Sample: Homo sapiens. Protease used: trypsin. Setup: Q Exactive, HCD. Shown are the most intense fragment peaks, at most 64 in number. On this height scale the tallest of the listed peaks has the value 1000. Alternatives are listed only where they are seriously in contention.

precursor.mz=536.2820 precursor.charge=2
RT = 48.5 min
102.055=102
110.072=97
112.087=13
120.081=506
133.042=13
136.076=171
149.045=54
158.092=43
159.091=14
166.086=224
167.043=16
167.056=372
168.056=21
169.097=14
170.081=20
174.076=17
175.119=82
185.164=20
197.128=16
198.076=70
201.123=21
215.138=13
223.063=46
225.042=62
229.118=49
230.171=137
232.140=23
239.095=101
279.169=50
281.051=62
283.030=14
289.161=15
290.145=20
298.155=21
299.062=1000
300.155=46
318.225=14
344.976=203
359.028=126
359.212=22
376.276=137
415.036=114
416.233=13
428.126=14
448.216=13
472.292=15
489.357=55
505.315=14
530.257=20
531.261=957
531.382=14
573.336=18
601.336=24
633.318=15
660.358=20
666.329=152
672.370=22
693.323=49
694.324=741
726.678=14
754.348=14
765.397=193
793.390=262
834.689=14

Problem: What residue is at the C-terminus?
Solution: Phenylalanine, i.e. F.

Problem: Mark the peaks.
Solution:
* 166.09 = y1
* 279.17 = y2
* 359.21 = b1
* 416.23 = b2
* 531.26 = b3
* 694.32 = b4
* 793.39 = b5
* 666.33 = a4
* 765.40 = a5
* 102.06 = imm(E)
* 120.08 = imm(F)
* 136.08 = imm(Y)
* 230.17 = intact tag

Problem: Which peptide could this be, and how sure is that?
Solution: [TMT6plex]-EGDYVLF
How sure: 0.95
Also possible: nothing close

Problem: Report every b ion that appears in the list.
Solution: b1, b2, b3, b4 and b5.

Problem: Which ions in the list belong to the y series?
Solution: y1 and y2.

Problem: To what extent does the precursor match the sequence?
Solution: Calculation gives m/z 536.2816, hence an error of +0.7 ppm.